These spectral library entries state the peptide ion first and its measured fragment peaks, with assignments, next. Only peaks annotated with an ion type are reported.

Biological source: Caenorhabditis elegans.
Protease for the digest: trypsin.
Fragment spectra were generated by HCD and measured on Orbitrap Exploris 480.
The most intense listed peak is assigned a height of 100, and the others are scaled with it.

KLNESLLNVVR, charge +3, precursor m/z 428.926
158.092	24	y1-NH3
175.118	58	y1
274.185	33	y2
373.250	16	y3
485.272	13	b4
487.295	100	y4
554.290	14	b5-H2O
572.304	23	b5
583.354	16	y5-NH3
600.378	43	y5
685.379	39	b6
Match confidence: 99%

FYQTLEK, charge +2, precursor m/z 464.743
120.080	100	Imm-F
129.101	22	y1-H2O
130.086	6	y1-NH3
136.075	55	Imm-Y
147.112	15	y1
187.143	3	internal TL-CO
212.102	5	internal QT-H2O
215.138	2	internal TL
230.113	4	internal QT
258.143	7	y2-H2O
276.155	8	y2
283.143	41	a2
292.128	6	internal YQ
311.138	5	b2
389.235	7	y3
472.240	3	internal QTLE
490.285	10	y4
600.332	10	y5-H2O
601.320	19	y5-NH3
618.343	28	y5
781.405	26	y6
Match confidence: 99%